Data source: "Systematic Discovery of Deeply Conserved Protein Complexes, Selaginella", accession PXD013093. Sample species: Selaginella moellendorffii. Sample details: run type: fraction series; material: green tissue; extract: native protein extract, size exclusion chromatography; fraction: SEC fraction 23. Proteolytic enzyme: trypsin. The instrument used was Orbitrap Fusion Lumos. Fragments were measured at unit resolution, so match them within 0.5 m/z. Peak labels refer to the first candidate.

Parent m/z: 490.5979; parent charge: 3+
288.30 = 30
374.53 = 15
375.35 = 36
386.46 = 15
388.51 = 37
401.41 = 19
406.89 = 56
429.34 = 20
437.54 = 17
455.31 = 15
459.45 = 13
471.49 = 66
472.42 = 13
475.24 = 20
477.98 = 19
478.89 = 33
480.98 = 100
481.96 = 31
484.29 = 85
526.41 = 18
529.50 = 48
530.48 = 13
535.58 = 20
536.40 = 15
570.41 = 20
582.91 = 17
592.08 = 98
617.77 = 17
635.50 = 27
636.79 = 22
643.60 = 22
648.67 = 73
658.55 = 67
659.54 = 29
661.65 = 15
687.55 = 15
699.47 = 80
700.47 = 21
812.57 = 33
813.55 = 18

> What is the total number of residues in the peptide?
Residues: 12.

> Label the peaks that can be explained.
* 288.30 = y_2+
* 401.41 = y_3+
* 529.50 = y_4+
* 658.55 = y_5+
* 386.46 = y_6++
* 455.31 = b_4+
* 570.41 = b_5+
* 699.47 = b_6+
* 812.57 = b_7+
* 406.89 = b_7++
* 471.49 = b_8++
* 535.58 = b_9++
* 592.08 = b_10++
* 648.67 = b_11++
* 526.41 = b_9-H2O++
* 582.91 = b_10-H2O++
* 530.48 = y_4+ iso1
* 659.54 = y_5+ iso1
* 700.47 = b_6+ iso1
* 813.55 = b_7+ iso1

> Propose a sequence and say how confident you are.
HFAVDEIEQIIR (prob. 99%)

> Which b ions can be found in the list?
b4, b5, b6, b7, b8, b9, b10 and b11.